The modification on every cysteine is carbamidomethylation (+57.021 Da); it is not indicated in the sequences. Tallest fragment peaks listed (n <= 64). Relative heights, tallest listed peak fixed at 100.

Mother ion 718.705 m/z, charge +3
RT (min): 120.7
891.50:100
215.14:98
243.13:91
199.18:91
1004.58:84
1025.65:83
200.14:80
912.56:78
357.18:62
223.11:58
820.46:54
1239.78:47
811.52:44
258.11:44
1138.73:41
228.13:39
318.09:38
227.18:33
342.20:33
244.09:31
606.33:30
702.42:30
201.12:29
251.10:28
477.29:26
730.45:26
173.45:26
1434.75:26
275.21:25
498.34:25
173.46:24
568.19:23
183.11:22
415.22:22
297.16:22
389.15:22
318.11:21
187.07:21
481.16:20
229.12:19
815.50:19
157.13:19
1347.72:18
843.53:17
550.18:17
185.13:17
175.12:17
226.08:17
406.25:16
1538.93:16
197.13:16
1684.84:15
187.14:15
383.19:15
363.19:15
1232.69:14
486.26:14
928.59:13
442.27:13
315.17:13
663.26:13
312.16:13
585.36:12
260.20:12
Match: IENISYSDDIIATIEAMKK (prob. 99%)
PTMs: none; Elemental formula: C94H156N22O33S; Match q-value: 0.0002; Protein's organism: Fusobacterium nucleatum; Measured neutral mass: 2153.093 Da
Annotation:
275.21 → y2
406.25 → y3
477.29 → y4
606.33 → y5
820.46 → y7
891.50 → y8
1004.58 → y9
1232.69 → y11
1347.72 → y12
1434.75 → y13
1684.84 → y15
243.13 → b2
357.18 → b3
215.14 → a2
297.16 → internal NIS-H2O
315.17 → internal NIS
318.09 → internal SDD
342.20 → internal DII
415.22 → internal ATIE
481.16 → internal YSDD

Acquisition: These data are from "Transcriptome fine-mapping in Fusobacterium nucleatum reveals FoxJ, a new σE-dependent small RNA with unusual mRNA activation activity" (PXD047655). This sample is of Fusobacterium nucleatum subsp. nucleatum ATCC 23726 origin. Sample conditions: strain: ATCC 23726; material: cells; genome: NZ_CP028109.1. Proteins were digested with trypsin. The instrument in this experiment was Orbitrap Fusion; ions were fragmented by HCD.